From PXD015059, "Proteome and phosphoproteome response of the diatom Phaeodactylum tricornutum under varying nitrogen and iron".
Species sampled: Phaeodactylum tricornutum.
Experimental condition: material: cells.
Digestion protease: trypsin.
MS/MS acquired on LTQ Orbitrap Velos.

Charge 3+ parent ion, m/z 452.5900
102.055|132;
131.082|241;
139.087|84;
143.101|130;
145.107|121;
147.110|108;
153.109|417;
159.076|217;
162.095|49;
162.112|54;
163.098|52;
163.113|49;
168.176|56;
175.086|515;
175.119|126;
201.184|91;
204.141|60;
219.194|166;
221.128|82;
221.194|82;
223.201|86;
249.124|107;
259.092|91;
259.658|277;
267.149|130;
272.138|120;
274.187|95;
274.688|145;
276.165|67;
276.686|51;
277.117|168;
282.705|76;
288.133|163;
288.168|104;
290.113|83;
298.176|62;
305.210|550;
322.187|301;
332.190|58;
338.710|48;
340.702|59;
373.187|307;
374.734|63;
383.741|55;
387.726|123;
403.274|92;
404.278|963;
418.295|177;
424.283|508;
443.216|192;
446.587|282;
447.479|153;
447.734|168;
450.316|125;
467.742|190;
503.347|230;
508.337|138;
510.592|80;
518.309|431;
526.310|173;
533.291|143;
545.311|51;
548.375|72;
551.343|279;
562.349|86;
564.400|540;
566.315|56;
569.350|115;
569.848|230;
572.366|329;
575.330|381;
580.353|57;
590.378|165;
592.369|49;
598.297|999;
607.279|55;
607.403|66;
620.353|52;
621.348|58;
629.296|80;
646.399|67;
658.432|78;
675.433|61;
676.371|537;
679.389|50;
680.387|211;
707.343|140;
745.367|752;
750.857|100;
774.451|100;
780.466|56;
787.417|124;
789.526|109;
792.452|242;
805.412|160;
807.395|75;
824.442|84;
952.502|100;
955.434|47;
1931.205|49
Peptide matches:
* [+304.2054]-VFETGPVFR 0.99
Formula: C57[13C]7H98N15[15N]O16 | Precursor error: -5.2 ppm | Bonds covered: 7 of 8 | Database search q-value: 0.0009 | Protein match: aspartate--tRNA ligase (PTTT1_LOCUS7921, A0A8J9TF93) | Location: 343-351 | Residues the ladder does not order: P6-V7
Fragment matches: b_1 404.28, cleaved tag 305.21, y_6 676.37, y_4 518.31, y_5 575.33, y_2 322.19, precursor-18(3+) 446.59, b_2 551.34, y_4(2+) 259.66, b_3 680.39, y_8-18(2+) 467.74, y_7 805.41, imm(E) 102.06, y_1 175.12, y_7-18 787.42, y_5(2+) 288.17, y_8 952.50